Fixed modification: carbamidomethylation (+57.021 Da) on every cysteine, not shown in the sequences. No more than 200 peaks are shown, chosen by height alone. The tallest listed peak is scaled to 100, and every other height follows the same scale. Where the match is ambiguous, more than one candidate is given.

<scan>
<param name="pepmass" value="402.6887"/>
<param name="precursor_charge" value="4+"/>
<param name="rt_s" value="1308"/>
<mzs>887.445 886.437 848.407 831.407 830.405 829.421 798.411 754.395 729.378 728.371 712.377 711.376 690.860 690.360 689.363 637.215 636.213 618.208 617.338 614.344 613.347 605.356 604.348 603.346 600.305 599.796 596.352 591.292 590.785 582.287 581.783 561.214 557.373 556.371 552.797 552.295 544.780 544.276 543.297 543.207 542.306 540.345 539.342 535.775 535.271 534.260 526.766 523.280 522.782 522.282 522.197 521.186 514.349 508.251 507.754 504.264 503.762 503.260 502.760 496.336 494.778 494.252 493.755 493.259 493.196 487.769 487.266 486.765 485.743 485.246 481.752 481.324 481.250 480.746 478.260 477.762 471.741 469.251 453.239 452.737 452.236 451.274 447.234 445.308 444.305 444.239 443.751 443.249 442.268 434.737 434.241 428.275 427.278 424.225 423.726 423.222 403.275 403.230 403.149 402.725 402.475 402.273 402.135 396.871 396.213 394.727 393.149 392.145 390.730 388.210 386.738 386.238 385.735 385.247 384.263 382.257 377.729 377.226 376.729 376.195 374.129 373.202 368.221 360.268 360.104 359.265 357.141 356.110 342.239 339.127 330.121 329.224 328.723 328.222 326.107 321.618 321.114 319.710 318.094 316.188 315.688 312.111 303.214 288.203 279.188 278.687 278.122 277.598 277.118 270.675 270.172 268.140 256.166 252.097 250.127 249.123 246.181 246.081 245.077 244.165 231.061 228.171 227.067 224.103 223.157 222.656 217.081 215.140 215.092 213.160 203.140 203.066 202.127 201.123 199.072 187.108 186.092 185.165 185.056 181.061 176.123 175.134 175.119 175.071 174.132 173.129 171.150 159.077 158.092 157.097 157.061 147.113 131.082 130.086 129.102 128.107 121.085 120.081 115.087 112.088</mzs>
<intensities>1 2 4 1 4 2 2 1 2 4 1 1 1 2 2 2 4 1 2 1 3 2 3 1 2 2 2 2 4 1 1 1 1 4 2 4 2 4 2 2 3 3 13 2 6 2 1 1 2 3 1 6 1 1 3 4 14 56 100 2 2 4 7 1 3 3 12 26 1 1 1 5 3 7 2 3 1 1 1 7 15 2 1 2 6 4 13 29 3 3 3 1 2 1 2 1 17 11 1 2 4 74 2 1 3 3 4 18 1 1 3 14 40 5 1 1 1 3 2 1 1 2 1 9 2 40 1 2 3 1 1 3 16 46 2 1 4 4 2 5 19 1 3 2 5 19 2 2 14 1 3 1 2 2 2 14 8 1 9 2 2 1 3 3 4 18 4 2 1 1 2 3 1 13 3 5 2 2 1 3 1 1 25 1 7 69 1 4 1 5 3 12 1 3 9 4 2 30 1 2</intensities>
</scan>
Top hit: FEDEDSDDVPRKR (very strong)
Modified residues: none | Formula: C66H102N20O27 | Error: +2.1 ppm | Cleavages seen: 10 of 12 | Protein's organism: Homo sapiens | Observed mass: 1606.726 Da
Ions assigned: 112.088 Imm-R-NH3, 120.081 Imm-F, 121.085 Imm-F M+1, 158.092 y1-NH3, 175.119 y1, 176.123 y1 M+1, 249.123 a2, 250.127 a2 M+1, 270.172 y4-NH3++, 270.675 y4-NH3++ M+1, 277.118 b2, 278.122 b2 M+1, 278.687 y4++, 279.188 y4++ M+1, 303.214 y2, 318.094 int(DSD), 319.710 y5-NH3++, 328.222 y5++, 328.723 y5++ M+1, 329.224 y5++ M+2, 360.104 int(DED), 376.729 y6-H2O++, 377.226 y6-NH3++, 377.729 y6-NH3++ M+1, 382.257 int(PRK), 385.735 y6++, 386.238 y6++ M+1, 386.738 y6++ M+2, 392.145 b3, 393.149 b3 M+1, 434.241 y7-H2O++, 434.737 y7-NH3++, 443.249 y7++, 443.751 y7++ M+1, 477.762 y8-H2O++, 478.260 y8-H2O++ M+1, 481.324 int(VPRK), 486.765 y8++, 487.266 y8++ M+1, 487.769 y8++ M+2, 493.196 a4, 521.186 b4, 535.271 y9-H2O++, 535.775 y9-H2O++ M+1, 539.342 y4-NH3, 540.345 y4-NH3 M+1, 544.276 y9++, 544.780 y9++ M+1, 556.371 y4, 557.373 y4 M+1, 599.796 y10-H2O++, 618.208 b5-H2O, 636.213 b5, 637.215 b5 M+1

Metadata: organism=Homo sapiens. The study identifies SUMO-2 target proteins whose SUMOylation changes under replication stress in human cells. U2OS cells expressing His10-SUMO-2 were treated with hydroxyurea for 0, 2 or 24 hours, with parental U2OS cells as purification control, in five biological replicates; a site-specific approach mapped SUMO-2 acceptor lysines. Experimental condition: strain: U2OS; treatment: hydroxyurea; time: 2 h; extract: His10-SUMO-2 conjugate purification (denaturing). The digestion used trypsin. Ions fragmented via HCD.